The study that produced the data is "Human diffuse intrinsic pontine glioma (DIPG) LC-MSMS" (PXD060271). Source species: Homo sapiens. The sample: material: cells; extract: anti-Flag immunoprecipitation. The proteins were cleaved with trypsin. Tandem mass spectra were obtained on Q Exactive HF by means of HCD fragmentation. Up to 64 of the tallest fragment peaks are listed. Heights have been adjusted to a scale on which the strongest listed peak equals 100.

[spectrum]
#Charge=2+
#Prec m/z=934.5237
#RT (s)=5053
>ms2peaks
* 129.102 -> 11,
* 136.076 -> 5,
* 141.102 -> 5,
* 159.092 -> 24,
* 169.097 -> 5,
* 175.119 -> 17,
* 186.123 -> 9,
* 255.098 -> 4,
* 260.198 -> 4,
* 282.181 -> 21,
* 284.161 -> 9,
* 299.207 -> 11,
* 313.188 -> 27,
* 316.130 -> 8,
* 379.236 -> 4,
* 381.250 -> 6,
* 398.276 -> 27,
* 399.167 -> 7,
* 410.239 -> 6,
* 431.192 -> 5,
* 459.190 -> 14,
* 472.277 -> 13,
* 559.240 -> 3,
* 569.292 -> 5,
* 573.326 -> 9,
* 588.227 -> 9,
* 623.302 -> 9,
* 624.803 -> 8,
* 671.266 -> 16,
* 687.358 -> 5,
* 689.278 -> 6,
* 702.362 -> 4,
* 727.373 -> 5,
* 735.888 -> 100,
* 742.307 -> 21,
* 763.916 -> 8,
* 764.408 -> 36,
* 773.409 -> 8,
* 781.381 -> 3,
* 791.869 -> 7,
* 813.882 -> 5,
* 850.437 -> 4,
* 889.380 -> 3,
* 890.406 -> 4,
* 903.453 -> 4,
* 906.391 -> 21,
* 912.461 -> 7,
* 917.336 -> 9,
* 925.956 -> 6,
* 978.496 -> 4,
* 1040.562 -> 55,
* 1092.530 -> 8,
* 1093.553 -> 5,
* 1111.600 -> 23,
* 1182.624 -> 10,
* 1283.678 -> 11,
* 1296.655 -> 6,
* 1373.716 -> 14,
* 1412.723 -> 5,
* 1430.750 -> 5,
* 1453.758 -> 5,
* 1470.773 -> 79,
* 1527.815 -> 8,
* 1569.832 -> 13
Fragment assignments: 175.119 y(1) +R | 850.437 y(7) | 978.496 y(8) +Q | 1092.530 y(9) +N | 1373.716 y(12) +PAI | 687.358 y(12)(2+) | 1470.773 y(13) +P | 735.888 y(13)(2+) | 1569.832 y(14) +V | 299.207 b(2) +(cam)-LK | 398.276 b(3) +V | 1453.758 y(13)-NH3 | 727.373 y(13)-NH3(2+) | 282.181 b(2)-NH3 | 381.250 b(3)-NH3 | 313.188 internal QAL | 379.236 internal PPAI
Assignment: (cam)-LKVPPAINQFTQALDR
Probability: 0.25
Close rivals: LK(cam)VPPAINQFTQALDR (0.10); something else (0.65)